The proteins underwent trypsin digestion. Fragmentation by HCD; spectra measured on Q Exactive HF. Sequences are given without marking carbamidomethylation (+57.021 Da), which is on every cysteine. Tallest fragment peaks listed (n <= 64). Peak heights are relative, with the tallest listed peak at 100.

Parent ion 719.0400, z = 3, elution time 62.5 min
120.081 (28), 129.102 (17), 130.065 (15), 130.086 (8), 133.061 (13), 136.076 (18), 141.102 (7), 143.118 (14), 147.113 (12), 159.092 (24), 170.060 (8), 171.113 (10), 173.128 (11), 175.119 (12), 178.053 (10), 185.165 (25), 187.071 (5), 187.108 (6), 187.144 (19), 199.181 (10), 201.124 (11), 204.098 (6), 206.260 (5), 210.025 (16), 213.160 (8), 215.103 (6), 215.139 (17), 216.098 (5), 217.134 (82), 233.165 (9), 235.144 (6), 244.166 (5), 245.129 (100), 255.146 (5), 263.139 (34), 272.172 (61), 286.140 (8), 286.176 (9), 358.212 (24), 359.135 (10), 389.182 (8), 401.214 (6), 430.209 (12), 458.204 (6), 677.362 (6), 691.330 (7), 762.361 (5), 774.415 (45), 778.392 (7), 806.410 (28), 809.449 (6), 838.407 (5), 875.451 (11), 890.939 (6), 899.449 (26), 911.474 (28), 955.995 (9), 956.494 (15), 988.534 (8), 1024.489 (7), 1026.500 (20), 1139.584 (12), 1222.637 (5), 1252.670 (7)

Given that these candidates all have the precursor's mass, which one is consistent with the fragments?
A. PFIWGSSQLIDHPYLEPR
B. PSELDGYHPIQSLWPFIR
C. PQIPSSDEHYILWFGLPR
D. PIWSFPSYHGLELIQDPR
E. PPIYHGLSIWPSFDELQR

Option A.

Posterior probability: 0.99
Marked peaks:
245.13  b2
217.13  a2
272.17  y2
774.42  y6
911.47  y7
806.41  y14++
120.08  immonium F
899.45  y15++
358.21  b3
159.09  immonium W
1026.50  y8
136.08  immonium Y
956.49  y16++ 13C
175.12  y1
1139.58  y9
956.00  y16++
1252.67  y10
890.94  y15-NH3++
677.36  y5
401.21  y3
216.10  int(SQ)
255.15  y2-NH3